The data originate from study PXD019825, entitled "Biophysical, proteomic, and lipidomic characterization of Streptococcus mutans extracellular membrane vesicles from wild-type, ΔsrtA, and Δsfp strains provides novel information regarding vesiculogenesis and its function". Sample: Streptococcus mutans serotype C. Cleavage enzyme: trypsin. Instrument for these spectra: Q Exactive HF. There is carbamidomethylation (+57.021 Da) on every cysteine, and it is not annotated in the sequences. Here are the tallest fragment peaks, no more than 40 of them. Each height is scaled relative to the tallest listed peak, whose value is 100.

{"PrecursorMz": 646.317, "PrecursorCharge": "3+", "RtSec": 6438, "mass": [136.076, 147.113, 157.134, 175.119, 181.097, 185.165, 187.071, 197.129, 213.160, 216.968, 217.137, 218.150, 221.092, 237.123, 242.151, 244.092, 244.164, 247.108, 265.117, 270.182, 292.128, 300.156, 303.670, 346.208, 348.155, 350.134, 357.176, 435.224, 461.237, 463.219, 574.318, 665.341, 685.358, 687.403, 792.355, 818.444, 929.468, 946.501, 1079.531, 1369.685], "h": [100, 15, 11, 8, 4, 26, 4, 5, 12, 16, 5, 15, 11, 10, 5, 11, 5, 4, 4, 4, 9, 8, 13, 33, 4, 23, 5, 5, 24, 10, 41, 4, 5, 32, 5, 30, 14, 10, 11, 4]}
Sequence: YGEIYTTYQMILDGAAK, probability 99%
Mods: none
Chemical formula: C88H133N19O28S
Calculated monoisotopic mass: 1935.9288 Da
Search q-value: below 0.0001
Fragment assignments: 136.08 Imm-Y, 147.11 y1, 187.07 internal GE, 218.15 y2, 221.09 b2, 237.12 internal YT-CO, 244.09 internal DGA, 247.11 internal YT-H2O, 265.12 internal YT, 292.13 internal YQ, 300.16 internal GEI, 346.21 y4, 350.13 b3, 357.18 internal LDGA, 435.22 a4, 461.24 y5, 463.22 b4, 574.32 y6, 687.40 y7, 818.44 y8, 929.47 y9-NH3, 946.50 y9